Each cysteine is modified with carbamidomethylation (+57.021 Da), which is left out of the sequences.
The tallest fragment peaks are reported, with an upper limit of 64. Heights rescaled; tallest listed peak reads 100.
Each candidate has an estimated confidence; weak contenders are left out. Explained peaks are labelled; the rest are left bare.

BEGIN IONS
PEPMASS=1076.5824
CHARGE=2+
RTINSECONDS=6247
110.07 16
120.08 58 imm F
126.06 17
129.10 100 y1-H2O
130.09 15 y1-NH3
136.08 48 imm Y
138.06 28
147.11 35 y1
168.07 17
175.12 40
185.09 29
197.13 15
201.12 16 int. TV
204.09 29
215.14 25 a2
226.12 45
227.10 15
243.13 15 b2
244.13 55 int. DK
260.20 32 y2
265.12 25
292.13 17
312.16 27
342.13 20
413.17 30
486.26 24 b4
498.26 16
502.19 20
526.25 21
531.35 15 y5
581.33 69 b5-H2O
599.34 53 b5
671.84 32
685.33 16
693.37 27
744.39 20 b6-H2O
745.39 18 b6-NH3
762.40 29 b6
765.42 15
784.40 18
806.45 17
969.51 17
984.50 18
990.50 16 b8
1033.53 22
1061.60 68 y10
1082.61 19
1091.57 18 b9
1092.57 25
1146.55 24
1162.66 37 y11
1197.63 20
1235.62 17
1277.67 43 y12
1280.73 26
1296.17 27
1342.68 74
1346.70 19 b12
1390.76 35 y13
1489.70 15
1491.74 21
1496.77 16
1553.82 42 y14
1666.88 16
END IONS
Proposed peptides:
1. EIDKLYLDTPGTQFATVIK (firm, 99%)
Mods: none
Elemental formula: C99H158N22O31
Matched intensity: 50%
Backbone bonds with an ion: 11 of 18
Protein: SEA domain-containing protein (GEV33_010996, A0A8J6H4Q5)
Location: 454-472
Measured neutral mass: 2151.150 Da
Residues whose order the peaks leave open: E1-I2, D3-K4, P10-T12, Q13-F14, A15-V17

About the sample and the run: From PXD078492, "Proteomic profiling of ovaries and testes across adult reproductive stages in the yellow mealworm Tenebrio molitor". The sample comes from Tenebrio molitor. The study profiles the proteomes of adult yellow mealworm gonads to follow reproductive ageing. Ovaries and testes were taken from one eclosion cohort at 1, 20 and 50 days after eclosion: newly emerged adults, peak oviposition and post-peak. Gonad proteins digested to peptides; EASY-nLC 1200 with C18 trap and 15 cm analytical column, 120-min gradient, Q Exactive HF, data-dependent acquisition. Experimental condition: material: ovary; time: 1 days post-eclosion. Cleavage enzyme: trypsin. Instrument: Q Exactive HF; fragmentation: HCD.